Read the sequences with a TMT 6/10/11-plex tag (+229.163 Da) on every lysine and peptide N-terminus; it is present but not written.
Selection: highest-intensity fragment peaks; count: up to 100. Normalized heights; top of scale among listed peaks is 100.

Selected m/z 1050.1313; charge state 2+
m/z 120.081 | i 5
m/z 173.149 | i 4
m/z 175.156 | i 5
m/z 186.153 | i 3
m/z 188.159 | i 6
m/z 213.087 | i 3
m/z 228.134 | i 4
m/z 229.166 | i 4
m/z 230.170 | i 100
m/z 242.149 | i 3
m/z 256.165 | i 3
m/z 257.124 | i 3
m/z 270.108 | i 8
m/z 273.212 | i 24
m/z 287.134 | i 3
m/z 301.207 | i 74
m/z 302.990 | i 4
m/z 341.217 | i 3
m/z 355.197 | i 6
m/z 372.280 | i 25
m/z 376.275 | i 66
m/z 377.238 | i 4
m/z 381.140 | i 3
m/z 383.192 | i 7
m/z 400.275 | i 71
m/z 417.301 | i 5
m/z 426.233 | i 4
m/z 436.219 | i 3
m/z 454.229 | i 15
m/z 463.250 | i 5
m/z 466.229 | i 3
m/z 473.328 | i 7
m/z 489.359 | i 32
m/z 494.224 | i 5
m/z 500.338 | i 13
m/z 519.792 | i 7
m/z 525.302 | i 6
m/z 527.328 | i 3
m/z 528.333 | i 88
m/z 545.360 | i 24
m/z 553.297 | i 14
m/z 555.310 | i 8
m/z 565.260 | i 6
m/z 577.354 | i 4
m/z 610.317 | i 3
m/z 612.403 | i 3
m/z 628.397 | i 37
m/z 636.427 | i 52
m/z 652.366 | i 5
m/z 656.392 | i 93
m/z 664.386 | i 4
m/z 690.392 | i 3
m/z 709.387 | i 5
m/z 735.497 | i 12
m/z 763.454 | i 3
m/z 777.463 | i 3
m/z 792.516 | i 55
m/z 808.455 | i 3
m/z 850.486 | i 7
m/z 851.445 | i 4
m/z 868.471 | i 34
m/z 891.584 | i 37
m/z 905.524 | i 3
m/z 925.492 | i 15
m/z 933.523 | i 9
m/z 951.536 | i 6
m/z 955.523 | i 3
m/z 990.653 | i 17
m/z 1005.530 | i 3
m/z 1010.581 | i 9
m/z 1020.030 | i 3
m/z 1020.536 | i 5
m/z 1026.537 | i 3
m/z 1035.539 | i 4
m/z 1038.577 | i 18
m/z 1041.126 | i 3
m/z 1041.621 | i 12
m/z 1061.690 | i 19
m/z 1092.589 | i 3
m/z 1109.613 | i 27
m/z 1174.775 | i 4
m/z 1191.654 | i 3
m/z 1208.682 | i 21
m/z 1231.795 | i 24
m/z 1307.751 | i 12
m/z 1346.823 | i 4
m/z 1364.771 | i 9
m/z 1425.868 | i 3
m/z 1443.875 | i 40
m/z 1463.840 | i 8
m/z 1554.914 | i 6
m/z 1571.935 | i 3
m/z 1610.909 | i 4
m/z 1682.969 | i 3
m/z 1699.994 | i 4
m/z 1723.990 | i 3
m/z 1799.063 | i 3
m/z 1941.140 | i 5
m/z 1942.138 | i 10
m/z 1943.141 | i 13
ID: AVQQPDGLAVVGVFLK
Certainty: near certain
Calculated mass: 2098.2556 Da
Precursor error: -3.6 ppm
Matched intensity: 83%
Backbone bonds with an ion: 15 of 15
Source protein: Carbonic anhydrase (CA2, F6YS25)
Protein positions: 222-237
Taxon: Equus caballus
Order not shown by the fragments: none
Labelled peaks: 120.081: immonium F, 213.087: int. PD, 228.134: int. VQ, 230.170: tag ion, 242.149: int. GLA, 256.165: int. VVG, 257.124: int. QQ, 270.108: int. PDG, 273.212: a1, 301.207: b1, 341.217: int. GLAV, 372.280: a2, 376.275: y1, 383.192: int. PDGL, 400.275: b2, 454.229: int. PDGLA, 489.359: y2, 500.338: a3, 528.333: b3, 553.297: int. PDGLAV, 628.397: a4, 636.427: y3, 656.392: b4, 735.497: y4, 777.463: y13-H2O 2+, 792.516: y5, 851.445: b6-NH3, 868.471: b6, 891.584: y6, 925.492: b7, 990.653: y7, 1010.581: a8, 1038.577: b8, 1041.126: precursor-H2O 2+, 1041.621: precursor-NH3 2+, 1061.690: y8, 1092.589: b9-NH3, 1109.613: b9, 1174.775: y9, 1191.654: b10-NH3, 1208.682: b10, 1231.795: y10, 1307.751: b11, 1346.823: y11, 1364.771: b12, 1425.868: y12-H2O, 1443.875: y12, 1463.840: b13, 1554.914: y13-NH3, 1571.935: y13, 1610.909: b14, 1682.969: y14-NH3, 1699.994: y14, 1723.990: b15, 1799.063: y15

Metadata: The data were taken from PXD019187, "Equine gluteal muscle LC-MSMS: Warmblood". The sample derives from Equus caballus. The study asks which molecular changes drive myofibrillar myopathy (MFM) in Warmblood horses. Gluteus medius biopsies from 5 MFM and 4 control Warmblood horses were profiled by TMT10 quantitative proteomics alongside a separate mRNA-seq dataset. Conditions of this sample: strain: Warmblood; material: gluteus medius muscle; mixed groups: myofibrillar myopathy and control horses in one TMT10 set; extract: RIPA buffer protein extract, tryptic peptides. The digest was prepared with trypsin. The mass spectrometer was Q Exactive HF.